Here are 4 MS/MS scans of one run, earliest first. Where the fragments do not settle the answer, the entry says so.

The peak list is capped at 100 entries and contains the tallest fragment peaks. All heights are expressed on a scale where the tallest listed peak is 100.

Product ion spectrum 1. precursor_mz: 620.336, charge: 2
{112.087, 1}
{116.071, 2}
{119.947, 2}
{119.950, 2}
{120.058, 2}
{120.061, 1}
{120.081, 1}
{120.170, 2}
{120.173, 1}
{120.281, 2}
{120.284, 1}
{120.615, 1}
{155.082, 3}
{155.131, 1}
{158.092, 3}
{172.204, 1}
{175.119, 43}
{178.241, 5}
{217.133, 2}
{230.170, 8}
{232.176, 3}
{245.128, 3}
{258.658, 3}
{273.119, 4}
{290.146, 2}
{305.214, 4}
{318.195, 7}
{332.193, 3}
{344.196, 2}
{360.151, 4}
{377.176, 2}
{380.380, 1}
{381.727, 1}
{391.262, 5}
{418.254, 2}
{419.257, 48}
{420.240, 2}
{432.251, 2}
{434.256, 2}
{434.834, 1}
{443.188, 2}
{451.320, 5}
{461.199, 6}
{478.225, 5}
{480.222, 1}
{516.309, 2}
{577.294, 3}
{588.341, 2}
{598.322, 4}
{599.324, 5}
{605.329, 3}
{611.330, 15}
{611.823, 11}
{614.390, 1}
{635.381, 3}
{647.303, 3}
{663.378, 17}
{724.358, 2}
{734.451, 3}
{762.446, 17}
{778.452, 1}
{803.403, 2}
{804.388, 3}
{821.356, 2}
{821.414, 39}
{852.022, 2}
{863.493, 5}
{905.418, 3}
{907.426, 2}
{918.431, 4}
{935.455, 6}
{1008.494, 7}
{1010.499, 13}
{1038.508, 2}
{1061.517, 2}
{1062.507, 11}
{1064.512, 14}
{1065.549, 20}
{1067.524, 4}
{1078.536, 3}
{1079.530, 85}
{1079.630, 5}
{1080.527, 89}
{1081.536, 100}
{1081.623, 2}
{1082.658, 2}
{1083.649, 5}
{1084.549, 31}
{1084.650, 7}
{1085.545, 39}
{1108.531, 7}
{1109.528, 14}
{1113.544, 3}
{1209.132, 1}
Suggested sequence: (tmtpro)-NPFVTSDR, almost certain
Elemental formula: C48[13C]7H87N13[15N]2O17
Monoisotopic mass: 1238.6580 Da
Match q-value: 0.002
Observed mass: 1238.657 Da
Marked peaks: 112.09: Imm-R-NH3, 120.08: Imm-F, 158.09: y1-NH3, 175.12: y1, 273.12: y2-NH3, 290.15: y2, 305.21: cleaved tag, 344.20: internal PFV, 360.15: y3-NH3, 377.18: y3, 391.26: a1, 419.26: b1, 461.20: y4-NH3, 478.23: y4, 516.31: b2, 577.29: y5, 611.33: p-H2O²⁺, 611.82: p-NH3²⁺, 635.38: a3, 647.30: internal PFVTSD, 663.38: b3, 724.36: y6, 734.45: a4, 762.45: b4, 803.40: y7-H2O, 804.39: y7-NH3, 821.41: y7, 863.49: b5, 1065.55: b7

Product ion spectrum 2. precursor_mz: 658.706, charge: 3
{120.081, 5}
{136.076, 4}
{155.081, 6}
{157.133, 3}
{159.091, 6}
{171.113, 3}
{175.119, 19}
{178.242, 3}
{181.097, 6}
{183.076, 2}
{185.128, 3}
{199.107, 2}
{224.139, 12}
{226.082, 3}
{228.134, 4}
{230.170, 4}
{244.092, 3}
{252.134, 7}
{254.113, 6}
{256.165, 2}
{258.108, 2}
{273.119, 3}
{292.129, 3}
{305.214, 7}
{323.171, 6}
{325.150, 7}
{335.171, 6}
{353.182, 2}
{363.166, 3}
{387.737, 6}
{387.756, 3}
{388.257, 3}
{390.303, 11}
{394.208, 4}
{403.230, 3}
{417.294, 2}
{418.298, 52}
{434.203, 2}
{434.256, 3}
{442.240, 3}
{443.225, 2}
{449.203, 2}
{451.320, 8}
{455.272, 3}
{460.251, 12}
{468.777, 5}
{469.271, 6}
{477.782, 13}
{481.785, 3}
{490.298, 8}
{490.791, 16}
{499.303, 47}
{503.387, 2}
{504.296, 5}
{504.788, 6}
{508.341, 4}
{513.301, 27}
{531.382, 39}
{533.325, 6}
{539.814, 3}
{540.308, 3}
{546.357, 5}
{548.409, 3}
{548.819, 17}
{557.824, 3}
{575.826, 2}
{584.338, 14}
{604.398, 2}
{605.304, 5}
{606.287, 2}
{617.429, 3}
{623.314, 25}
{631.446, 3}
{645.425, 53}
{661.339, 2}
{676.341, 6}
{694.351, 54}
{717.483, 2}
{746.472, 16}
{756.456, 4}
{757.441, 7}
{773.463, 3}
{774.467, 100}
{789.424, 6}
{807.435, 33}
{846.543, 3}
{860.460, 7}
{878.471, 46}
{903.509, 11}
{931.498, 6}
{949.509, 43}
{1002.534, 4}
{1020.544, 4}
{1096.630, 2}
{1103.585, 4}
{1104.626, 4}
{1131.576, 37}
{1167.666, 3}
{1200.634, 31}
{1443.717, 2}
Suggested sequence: (tmtpro)-IINEPT(-h2o)AAAIAYGLDR, highly likely
Elemental formula: C83[13C]7H145N21[15N]2O26
Monoisotopic mass: 1973.0907 Da
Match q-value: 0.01
Observed mass: 1973.096 Da
Marked peaks: 136.08: Imm-Y, 155.08: internal T(-h2o)A, 157.13: internal AI-CO, 171.11: internal GL, 175.12: y1, 181.10: internal PT(-h2o), 185.13: internal AI, 226.08: internal NE-H2O, 228.13: internal IN, 244.09: internal NE, 252.13: internal PT(-h2o)A, 256.17: internal AAI, 273.12: y2-NH3, 292.13: internal AYG, 305.21: cleaved tag, 323.17: internal PT(-h2o)AA, 390.30: a1, 394.21: internal PT(-h2o)AAA, 403.23: y3, 418.30: b1, 442.24: y4-H2O, 443.23: y4-NH3, 449.20: internal YGLD, 460.25: y4, 503.39: a2, 531.38: b2, 605.30: y5-H2O, 606.29: y5-NH3, 617.43: a3, 623.31: y5, 645.43: b3, 676.34: y6-H2O, 694.35: y6, 746.47: a4, 756.46: b4-H2O, 757.44: b4-NH3, 774.47: b4, 789.42: y7-H2O, 807.44: y7, 860.46: y8-H2O, 878.47: y8, 931.50: y9-H2O, 949.51: y9, 1002.53: y10-H2O, 1020.54: y10, 1096.63: b8, 1103.59: y11, 1167.67: b9, 1200.63: y12, 1443.72: y14

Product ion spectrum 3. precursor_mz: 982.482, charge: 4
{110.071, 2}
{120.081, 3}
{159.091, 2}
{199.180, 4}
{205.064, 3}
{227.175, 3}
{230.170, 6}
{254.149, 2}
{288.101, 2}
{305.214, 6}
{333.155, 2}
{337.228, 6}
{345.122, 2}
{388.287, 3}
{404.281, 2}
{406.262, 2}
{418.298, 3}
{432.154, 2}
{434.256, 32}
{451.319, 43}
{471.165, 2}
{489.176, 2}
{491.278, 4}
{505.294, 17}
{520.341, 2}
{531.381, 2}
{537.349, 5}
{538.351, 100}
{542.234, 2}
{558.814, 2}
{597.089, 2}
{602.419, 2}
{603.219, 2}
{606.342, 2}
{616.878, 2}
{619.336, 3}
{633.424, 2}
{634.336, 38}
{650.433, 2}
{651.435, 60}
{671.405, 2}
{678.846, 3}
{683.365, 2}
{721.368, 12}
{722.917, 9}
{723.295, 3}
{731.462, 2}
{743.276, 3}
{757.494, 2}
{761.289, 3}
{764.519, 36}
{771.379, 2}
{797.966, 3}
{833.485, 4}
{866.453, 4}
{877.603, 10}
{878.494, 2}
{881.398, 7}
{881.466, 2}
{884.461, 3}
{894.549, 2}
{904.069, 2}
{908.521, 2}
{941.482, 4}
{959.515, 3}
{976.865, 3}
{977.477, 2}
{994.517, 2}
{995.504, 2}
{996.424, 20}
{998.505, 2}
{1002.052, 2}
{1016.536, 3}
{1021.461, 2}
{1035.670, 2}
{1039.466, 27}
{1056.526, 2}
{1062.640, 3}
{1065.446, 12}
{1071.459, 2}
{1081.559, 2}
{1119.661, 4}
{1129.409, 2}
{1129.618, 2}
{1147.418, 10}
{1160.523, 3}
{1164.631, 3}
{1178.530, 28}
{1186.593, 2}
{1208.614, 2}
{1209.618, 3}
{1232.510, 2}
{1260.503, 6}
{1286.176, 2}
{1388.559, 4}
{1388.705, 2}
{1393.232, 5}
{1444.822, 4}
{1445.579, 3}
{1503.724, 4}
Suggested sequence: (tmtpro)-EAESC(cam)DC(triox)LQGFQLTHSLGGGTGSGM(ox)GTLLISK(tmtpro), about even or (tmtpro)-EAESC(cam)DC(triox)LQGFQLTHSLGGGTGSGM(ox)GTLLLSK(tmtpro), less likely
The I/L forms fit the peaks equally well.
Observed mass: 3925.899 Da
Marked peaks for the leading candidate: 110.07: Imm-H, 120.08: Imm-F, 199.18: internal LL-CO, 205.06: internal GM(ox), 227.18: internal LL, 305.21: cleaved tag, 333.16: internal QGF, 406.26: a1, 434.26: b1, 451.32: y1, 505.29: b2, 520.34: y2-H2O, 538.35: y2, 606.34: a3, 633.42: y3-H2O, 634.34: b3, 651.44: y3, 721.37: b4, 764.52: y4, 877.60: y5, 881.40: b5, 996.42: b6, 1035.67: y7, 1071.46: b16-NH3²⁺, 1129.41: b7-H2O, 1147.42: b7, 1232.51: a8, 1260.50: b8, 1388.56: b9, 1445.58: b10

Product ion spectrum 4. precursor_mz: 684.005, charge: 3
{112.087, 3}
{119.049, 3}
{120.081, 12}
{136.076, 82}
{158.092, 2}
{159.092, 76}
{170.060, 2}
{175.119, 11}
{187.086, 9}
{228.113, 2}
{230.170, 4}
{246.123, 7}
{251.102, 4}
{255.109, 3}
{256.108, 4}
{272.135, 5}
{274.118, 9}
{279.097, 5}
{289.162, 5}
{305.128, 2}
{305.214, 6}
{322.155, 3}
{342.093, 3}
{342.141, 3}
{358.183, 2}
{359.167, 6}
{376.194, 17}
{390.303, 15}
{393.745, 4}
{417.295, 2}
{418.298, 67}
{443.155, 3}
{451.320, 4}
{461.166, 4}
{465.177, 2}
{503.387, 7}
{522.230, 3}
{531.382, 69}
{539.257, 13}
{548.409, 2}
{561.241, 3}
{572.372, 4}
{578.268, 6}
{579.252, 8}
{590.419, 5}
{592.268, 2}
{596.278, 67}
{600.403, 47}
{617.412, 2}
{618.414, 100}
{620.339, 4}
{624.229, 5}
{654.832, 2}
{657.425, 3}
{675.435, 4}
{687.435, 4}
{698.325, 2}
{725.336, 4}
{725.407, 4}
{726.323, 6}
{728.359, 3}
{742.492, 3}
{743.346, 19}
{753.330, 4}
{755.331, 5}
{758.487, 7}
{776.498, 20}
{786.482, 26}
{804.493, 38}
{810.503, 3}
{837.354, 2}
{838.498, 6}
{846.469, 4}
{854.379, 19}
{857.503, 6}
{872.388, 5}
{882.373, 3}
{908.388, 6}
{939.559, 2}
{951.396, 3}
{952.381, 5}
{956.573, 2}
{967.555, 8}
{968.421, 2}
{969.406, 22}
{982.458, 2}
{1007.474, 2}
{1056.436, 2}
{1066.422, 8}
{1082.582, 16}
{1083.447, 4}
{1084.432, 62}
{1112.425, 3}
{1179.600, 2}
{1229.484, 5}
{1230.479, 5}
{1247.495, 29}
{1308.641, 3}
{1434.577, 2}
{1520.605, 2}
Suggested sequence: none found
Observed mass: 2048.993 Da

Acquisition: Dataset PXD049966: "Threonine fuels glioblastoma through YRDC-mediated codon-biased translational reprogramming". Sample species: Homo sapiens. Recorded for this sample: strain: GSC456; material: glioblastoma stem cells; health: glioblastoma; fraction: 04. Proteins were cut into peptides with trypsin. Recorded with HCD fragmentation (instrument: Orbitrap Fusion Lumos).